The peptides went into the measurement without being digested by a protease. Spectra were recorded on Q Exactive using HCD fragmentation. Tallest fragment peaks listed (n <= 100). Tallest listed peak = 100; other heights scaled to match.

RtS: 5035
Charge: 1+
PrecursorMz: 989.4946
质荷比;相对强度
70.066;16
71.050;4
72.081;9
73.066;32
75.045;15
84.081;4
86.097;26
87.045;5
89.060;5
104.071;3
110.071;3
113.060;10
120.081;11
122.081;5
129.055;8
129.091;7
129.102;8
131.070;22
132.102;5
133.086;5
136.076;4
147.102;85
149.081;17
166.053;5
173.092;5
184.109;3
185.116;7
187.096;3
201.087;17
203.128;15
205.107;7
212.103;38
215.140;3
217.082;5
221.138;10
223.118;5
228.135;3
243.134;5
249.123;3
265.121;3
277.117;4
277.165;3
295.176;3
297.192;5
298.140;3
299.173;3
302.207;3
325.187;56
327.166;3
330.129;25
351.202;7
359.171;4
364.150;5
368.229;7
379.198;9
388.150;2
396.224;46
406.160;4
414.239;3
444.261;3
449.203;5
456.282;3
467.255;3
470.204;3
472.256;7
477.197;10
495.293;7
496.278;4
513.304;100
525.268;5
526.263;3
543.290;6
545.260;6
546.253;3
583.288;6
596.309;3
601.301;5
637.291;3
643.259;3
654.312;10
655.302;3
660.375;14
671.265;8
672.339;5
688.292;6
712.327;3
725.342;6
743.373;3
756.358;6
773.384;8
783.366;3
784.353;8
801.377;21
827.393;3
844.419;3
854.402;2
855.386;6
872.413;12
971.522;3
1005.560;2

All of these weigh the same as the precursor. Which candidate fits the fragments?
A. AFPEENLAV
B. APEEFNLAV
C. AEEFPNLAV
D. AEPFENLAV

AEEFPNLAV (C).

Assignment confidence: almost certain, 99%
Identified fragments: 302.207 -> y3+, 513.304 -> y5+, 660.375 -> y6+, 201.087 -> b2+, 330.129 -> b3+, 477.197 -> b4+, 688.292 -> b6+, 801.377 -> b7+, 872.413 -> b8+, 496.278 -> y5-NH3+, 671.265 -> b6-NH3+, 783.366 -> b7-H2O+, 784.353 -> b7-NH3+, 854.402 -> b8-H2O+, 855.386 -> b8-NH3+, 173.092 -> a2+, 449.203 -> a4+, 773.384 -> a7+, 844.419 -> a8+, 299.173 -> internal NLA, 325.187 -> internal PNL, 359.171 -> internal FPN, 388.150 -> internal EEF-H2O, 396.224 -> internal PNLA, 406.160 -> internal EEF, 472.256 -> internal FPNL, 70.066 -> Imm-P, 72.081 -> Imm-V, 86.097 -> Imm-L/I, 120.081 -> Imm-F